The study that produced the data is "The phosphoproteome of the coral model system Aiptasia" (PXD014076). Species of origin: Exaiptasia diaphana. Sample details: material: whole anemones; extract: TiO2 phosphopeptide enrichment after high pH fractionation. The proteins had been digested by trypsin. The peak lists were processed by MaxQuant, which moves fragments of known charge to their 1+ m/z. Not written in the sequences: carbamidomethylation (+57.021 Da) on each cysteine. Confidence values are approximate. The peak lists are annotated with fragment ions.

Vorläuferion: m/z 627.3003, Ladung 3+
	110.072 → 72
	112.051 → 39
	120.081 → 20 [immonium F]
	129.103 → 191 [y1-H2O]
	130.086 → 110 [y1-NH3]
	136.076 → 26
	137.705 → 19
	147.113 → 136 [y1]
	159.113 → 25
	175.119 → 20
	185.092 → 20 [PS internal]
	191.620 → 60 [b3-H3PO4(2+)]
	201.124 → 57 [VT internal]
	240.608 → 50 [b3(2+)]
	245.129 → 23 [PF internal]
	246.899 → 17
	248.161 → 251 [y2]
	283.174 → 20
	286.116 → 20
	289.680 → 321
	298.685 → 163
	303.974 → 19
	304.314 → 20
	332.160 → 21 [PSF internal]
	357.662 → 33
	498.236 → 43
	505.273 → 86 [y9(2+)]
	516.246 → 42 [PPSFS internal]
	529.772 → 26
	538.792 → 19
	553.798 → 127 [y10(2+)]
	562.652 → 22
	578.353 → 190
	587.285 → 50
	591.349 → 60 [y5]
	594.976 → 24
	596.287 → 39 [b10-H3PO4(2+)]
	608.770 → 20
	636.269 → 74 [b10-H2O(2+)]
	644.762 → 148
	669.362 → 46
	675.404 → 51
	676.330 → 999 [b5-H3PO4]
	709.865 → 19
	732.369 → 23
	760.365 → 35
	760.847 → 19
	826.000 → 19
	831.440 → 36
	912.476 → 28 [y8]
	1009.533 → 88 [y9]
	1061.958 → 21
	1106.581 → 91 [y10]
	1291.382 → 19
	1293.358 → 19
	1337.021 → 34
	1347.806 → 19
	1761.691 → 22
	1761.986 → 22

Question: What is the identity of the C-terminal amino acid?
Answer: Lysine (K)

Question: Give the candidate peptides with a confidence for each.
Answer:
1. RRS(+79.97)LT(+79.97)PPSFSPFVTK (secure, 99%)

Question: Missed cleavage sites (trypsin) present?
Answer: No cut occurred after R1 and R2, so the count is 2.

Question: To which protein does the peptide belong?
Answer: Calcium homeostasis endoplasmic reticulum protein-like (A0A913WXP4), residues 727 to 741.

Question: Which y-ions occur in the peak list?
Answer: y1, y2, y5, y8, y9 and y10.

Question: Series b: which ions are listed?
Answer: b3.